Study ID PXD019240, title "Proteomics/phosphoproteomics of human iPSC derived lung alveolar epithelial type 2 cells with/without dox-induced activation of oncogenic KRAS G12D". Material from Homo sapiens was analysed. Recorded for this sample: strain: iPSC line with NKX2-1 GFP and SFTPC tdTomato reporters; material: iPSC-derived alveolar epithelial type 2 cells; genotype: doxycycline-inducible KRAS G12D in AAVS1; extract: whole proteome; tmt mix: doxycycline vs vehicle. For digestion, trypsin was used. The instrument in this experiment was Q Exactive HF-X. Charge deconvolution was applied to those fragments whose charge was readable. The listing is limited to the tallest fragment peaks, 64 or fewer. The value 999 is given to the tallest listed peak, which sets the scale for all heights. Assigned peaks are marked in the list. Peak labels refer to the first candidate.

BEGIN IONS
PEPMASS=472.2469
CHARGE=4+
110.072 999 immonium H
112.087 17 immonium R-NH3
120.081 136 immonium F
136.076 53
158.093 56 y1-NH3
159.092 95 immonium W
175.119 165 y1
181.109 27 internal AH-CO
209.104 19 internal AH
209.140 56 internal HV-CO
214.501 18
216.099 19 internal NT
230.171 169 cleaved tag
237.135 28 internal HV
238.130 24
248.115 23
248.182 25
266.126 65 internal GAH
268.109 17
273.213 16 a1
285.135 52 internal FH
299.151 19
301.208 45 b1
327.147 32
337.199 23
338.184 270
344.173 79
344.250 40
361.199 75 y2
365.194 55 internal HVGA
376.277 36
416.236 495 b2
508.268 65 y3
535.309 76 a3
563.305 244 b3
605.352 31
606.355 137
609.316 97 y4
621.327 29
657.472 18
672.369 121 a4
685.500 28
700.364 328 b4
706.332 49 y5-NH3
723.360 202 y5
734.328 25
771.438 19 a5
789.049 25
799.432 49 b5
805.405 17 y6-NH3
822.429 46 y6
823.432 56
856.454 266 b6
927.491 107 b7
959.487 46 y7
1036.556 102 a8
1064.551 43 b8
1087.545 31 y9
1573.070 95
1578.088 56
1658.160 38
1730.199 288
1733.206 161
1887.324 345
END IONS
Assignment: (tmt)-ADFHVGAHVNTFWR
Chance of being right: 99%
Mods: a TMT 6/10/11-plex tag on the N-terminus; Formula: C85[13C]4H125N24[15N]O21; Calculated mass: 1884.9586 Da; Cleavages seen: 13 of 13; Protein match: Cleavage and polyadenylation specificity factor subunit 1 (CPSF1, Q10570); Neutral mass: 1884.958 Da; Stretches of unproven order: none